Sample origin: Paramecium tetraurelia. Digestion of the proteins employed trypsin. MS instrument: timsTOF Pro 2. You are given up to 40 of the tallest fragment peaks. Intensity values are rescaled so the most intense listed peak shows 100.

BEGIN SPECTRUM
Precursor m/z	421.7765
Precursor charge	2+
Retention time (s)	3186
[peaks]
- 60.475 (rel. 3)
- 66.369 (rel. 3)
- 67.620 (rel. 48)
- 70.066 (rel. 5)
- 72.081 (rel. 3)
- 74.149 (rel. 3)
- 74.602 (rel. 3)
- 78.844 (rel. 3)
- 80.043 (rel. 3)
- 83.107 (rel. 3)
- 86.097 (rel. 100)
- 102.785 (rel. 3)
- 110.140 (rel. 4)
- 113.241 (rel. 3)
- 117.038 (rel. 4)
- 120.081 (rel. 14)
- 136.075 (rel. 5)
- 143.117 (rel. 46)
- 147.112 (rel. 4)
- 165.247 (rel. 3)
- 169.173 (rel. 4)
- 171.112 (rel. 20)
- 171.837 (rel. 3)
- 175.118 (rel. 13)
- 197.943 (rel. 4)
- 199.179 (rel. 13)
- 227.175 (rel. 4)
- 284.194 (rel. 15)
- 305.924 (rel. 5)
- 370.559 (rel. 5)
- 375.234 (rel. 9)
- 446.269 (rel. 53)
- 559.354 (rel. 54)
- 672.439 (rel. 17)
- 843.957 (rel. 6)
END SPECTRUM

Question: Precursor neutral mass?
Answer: Subtract 1.00728 from the m/z and multiply the result by 2: 841.538 Da.

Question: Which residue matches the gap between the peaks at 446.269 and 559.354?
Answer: The step is 113.085; leucine or isoleucine (L/I) has residue mass 113.084 and matches it.

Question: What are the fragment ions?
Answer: 86.097 is immonium L/I, 559.354 is y5, 446.269 is y4, 143.117 is a2, 171.112 is b2, 672.439 is y6, 284.194 is b3, 175.118 is y1, 199.179 is LL-28 internal, 375.234 is y3, 227.175 is LL internal

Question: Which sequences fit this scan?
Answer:
#1 GLLLASIR, 0.98

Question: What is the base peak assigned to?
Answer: m/z: 86.097 | Ion: immonium L/I | Description: the immonium ion of leucine or isoleucine